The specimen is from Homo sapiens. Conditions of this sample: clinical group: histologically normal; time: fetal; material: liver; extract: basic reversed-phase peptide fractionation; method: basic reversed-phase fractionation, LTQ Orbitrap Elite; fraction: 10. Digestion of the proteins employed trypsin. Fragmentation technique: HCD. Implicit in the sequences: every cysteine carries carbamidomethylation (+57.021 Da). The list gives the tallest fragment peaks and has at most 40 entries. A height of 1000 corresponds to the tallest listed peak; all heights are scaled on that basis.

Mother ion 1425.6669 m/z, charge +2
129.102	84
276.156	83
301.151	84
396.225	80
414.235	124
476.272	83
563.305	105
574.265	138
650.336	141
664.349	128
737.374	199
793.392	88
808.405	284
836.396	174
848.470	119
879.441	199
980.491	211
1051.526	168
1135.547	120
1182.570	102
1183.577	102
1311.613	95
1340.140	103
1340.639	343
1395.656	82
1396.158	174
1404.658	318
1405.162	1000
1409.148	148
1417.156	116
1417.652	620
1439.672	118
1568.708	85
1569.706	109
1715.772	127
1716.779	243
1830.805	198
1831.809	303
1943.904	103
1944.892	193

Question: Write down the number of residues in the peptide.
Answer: It has 25 residues.

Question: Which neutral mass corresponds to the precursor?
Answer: Subtract 1.00728 from the m/z and multiply the result by 2: 2849.319 Da.

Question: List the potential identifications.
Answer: [Carbamyl]-EKLCYVALDFEQEMATAASSSSLEK (near certain)

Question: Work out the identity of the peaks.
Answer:
1831.809: y17+ 13C
808.405: y8+
1716.779: y16+ 13C
980.491: y10+
737.374: y7+
879.441: y9+
1830.805: y17+
1944.892: y18+ 13C
836.396: b6+
1051.526: y11+
650.336: y6+
574.265: b4+
1715.772: y16+
414.235: b3+
1135.547: b9+
1439.672: y14+
1417.156: precursor-NH3++
1569.706: y15+ 13C
563.305: y5+
1943.904: y18+
1183.577: y12+ 13C
1182.570: y12+
1311.613: y13+
1568.708: y15+
301.151: b2+
129.102: y1-H2O+
476.272: y4+
276.156: y2+
396.225: b3-H2O+